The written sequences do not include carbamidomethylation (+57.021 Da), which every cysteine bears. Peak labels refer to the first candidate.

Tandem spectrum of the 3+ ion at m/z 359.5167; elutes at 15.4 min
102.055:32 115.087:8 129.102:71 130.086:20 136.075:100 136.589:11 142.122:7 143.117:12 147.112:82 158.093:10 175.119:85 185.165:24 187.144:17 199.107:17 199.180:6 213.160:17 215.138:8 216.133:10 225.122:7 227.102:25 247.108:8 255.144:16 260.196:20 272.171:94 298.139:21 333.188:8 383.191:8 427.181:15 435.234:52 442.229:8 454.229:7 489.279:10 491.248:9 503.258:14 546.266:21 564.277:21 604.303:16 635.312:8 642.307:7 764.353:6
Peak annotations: 136.075: Imm-Y, 272.171: y2, 175.119: y1, 435.234: y3, 102.055: Imm-E, 227.102: internal PE, 564.277: y4, 546.266: y4-18, 298.139: internal PEA, 199.107: b2-17, 255.144: y2-17, 427.181: internal PEAE, 136.589: y2^2+, 216.133: b2, 158.093: y1-17, 635.312: y5, 442.229: b4, 642.307: b6, 764.353: y6
Proposed peptide: SKPEAEYPR
Match probability: 98%
Formula: C47H73N13O16
Error: -1.4 ppm
Matched intensity: 59%
Backbone bonds with an ion: 7 of 8
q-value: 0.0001
Protein: 2-hydroxyacyl-CoA lyase (AXG93_3114s1020, A0A176W849)
Residues: 278-286
Observed mass: 1075.528 Da

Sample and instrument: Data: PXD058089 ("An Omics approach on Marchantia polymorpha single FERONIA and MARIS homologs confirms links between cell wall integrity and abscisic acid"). Sample organism: Marchantia polymorpha. Conditions of this sample: run type: fraction series; material: thallus with rhizoids; pooled conditions: Tak-1, Tak-2, Mpfer-1, Mpmri-1; extract: strong cation exchange fractionation; fraction: SCX fraction 7. Protein cleavage by trypsin. Instrument: Q Exactive Plus, HCD.